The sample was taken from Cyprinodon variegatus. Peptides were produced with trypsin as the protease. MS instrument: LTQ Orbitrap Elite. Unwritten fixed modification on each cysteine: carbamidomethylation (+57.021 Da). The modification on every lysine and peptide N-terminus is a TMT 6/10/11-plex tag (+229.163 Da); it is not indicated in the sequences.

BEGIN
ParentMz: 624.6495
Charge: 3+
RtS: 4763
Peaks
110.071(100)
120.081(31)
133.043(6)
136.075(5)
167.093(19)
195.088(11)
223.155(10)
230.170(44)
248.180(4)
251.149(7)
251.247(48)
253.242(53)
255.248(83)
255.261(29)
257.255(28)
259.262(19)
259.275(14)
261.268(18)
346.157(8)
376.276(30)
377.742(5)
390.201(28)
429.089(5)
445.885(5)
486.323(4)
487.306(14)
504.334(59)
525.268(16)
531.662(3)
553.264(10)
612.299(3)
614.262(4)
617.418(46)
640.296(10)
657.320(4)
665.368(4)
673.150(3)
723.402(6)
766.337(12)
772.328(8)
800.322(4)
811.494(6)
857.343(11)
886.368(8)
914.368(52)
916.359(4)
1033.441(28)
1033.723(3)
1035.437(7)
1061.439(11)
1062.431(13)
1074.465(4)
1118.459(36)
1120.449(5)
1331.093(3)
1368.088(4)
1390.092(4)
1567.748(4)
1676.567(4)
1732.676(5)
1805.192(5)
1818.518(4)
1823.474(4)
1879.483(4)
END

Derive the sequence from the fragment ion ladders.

A neutral mass of 1870.927 Da follows from the precursor at m/z 624.6495 with charge 3+.

Starting from water plus a proton (19.018), the y series reads from the C-terminus:
y1 376.276: +357.258 = K(+229.16)
y2 504.334: +128.058 = Q
y3 617.418: +113.084 = L/I
y5 811.494: +194.076 = a gap that may be G + H (this step gives no order)
Remaining mass between the last y ion and MH+: 1060.44 = an open gap

b ions: N-terminus first, starting mass one proton (1.007):
b1 390.201: +389.194 = C(+57.02) with the terminal +229.16
b2 553.264: +163.063 = Y
b3 640.296: +87.032 = S
b4 800.322: +160.026 = C(+57.02)
b5 857.343: +57.021 = G
b6 914.368: +57.025 = G
b7 1061.439: +147.071 = F
b8 1118.459: +57.020 = G

Across the two ladders, b 1118.459 to the complement of y 617.418: 137.06 = H

The match is CYSCGGFGHIQK (calculated mass 1870.922 Da). The ladders do not distinguish L from I.

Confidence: 0.99
Interpreted peaks: imm. H (110.071), y2 (504.334), b6 (914.368), y3 (617.418), whole tag (230.170), b8 (1118.459), imm. F (120.081), y1 (376.276), b1 (390.201), a7 (1033.441), int. GH-CO (167.093), a2 (525.268), y2-NH3 (487.306), b7 (1061.439), b5 (857.343), int. GH (195.088), b2 (553.264), int. HI-CO (223.155), b3 (640.296), a4 (772.328), a6 (886.368), int. HI (251.149), y5 (811.494), imm. C(cam) (133.043), imm. Y (136.075), y4^2+ (377.742), y2-H2O (486.323), b4 (800.322), a3 (612.299)